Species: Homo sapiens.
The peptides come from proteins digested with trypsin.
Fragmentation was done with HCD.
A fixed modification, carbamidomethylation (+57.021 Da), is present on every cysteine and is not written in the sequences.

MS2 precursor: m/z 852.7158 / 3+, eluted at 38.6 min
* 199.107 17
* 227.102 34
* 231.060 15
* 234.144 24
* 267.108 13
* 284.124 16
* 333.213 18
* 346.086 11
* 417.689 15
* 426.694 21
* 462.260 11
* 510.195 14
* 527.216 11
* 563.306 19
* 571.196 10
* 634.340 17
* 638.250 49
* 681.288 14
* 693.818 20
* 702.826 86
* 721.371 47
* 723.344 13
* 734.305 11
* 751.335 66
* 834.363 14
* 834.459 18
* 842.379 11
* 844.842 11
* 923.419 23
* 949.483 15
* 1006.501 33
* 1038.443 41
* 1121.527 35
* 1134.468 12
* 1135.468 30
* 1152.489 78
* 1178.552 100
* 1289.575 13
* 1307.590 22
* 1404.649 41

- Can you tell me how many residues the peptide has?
  24 residues.

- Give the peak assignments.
  234.14 -> y2, 333.21 -> y3, 462.26 -> y4, 563.31 -> y5, 634.34 -> y6, 721.37 -> y7, 834.46 -> y8, 949.48 -> y9, 1006.50 -> y10, 1121.53 -> y11, 1178.55 -> y12, 1307.59 -> y13, 1404.65 -> y14, 702.83 -> y14²⁺, 267.11 -> b2, 510.20 -> b4, 638.25 -> b5, 751.34 -> b6, 426.69 -> b7²⁺, 923.42 -> b8, 1038.44 -> b9, 1152.49 -> b10, 1289.58 -> y13-H2O, 693.82 -> y14-H2O²⁺, 734.31 -> b6-NH3, 417.69 -> b7-H2O²⁺, 1134.47 -> b10-H2O, 1135.47 -> b10-NH3, 681.29 -> b12-NH3²⁺, 723.34 -> a6, 199.11 -> internal PE-CO, 227.10 -> internal PE, 284.12 -> internal PEG, 571.20 -> internal PEGN[Deamidated]GD

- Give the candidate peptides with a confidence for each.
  {"HEENQLTADNPEGN[Deamidated]GDLSATEVSK": "99%"}

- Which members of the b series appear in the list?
  b2, b4, b5, b6, b7, b8, b9 and b10.